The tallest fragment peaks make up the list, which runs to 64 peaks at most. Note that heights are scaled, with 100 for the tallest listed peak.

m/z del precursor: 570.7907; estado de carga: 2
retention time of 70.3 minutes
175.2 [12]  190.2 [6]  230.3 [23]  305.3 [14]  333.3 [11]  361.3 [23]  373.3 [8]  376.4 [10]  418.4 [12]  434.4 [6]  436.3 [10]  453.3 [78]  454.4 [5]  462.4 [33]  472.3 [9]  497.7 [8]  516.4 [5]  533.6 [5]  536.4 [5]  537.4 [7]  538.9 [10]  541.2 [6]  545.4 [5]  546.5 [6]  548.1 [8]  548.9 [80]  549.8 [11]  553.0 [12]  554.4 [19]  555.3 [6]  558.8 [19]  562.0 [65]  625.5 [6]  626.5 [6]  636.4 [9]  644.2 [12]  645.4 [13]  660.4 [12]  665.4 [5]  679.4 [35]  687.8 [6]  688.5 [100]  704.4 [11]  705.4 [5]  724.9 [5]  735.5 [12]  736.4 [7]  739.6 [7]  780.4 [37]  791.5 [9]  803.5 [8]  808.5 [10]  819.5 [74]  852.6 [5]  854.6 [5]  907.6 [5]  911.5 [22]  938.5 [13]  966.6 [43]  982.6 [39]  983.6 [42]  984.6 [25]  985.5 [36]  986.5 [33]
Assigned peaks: y1 +R 175.2 | y3 +MF 453.3 | y5 +PE 679.4 | y6 +T 780.4 | b1 +[TMT6plex]-M 361.3 | b2 +T 462.4 | b4 +PE 688.5 | b5 +M 819.5 | b6 +F 966.6 | y2-NH3 305.3 | y3-NH3 436.3 | a1 333.3 | a2 434.4 | a4 660.4 | a5 791.5 | a6 938.5 | p-H2O 2+ 562.0 | y3 M+1 454.4
Suggested sequence: [TMT6plex]-MTPEMFR
Confidence: very high, 98%
Modified residues: a TMT 6/10/11-plex tag on the N-terminus; Calculated monoisotopic mass: 1139.5670 Da; Precursor error: -0.2 ppm; Bonds covered: 5 of 6; Protein: ATP-dependent RNA helicase A (DHX9, Q08211); Termini: one end was not made by the enzyme

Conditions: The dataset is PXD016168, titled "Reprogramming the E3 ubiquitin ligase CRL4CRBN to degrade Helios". Taxon: Homo sapiens. Experimental condition: run type: fraction series; strain: Jurkat; material: cells; health: T-cell acute lymphoblastic leukemia cell line; time: 4 hours; tmt channels: vehicle (DMSO) x3, ALV1 1 µM, ALV2 1 µM; fraction: 17. Peptides were produced with trypsin as the protease. Measured on Orbitrap Fusion Lumos (CID). Fragments were measured at unit resolution, so match them within 0.5 m/z.